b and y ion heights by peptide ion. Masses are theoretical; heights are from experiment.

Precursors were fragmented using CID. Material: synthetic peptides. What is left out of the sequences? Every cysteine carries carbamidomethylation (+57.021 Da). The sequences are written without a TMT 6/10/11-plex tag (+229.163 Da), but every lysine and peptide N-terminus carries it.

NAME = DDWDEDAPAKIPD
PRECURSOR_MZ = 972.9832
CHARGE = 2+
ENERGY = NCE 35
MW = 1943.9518
m/z	Relative intensity	Ion
344.182	1	y3
345.197	5	b1
460.224	13	b2
470.787	4	y7(2+)
528.300	2	y8(2+)
592.822	1	y9(2+)
646.303	4	b3
701.440	6	y4
743.375	20	y11(2+)
761.330	27	b4
772.477	4	y5
800.888	13	y12(2+)
801.396	92	b10(2+)
857.938	100	b11(2+)
869.529	12	y6
890.373	8	b5
906.464	39	b12(2+)
940.567	79	y7
1005.400	55	b6
1055.593	4	y8
1076.437	13	b7
1184.636	10	y9
1244.527	3	b9
1299.663	2	y10
1485.742	6	y11
1600.769	3	y12
1601.785	2	b10
1714.869	1	b11

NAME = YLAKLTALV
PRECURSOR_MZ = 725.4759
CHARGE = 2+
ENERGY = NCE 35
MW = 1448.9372
m/z	Relative intensity	Ion
393.234	7	b1
467.810	12	b4(2+)
506.318	6	b2
524.352	16	b5(2+)
574.876	42	b6(2+)
577.355	5	b3
610.394	79	b7(2+)
666.936	100	b8(2+)
873.597	4	y6
934.613	1	b4
944.634	7	y7
1047.697	3	b5
1057.718	8	y8
1219.781	1	b7

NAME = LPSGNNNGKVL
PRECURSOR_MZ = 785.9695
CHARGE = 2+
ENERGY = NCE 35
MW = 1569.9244
m/z	Relative intensity	Ion
231.170	1	y2
343.254	38	b1
440.307	1	b2
527.339	3	b3
584.361	6	b4
588.428	3	y3
614.846	22	y10(2+)
645.450	7	y4
670.888	50	b9(2+)
698.403	14	b5
720.422	33	b10(2+)
759.493	6	y5
812.446	2	b6
873.536	4	y6
926.489	3	b7
983.511	2	b8
987.578	3	y7
1044.600	6	y8
1131.632	4	y9
1228.685	100	y10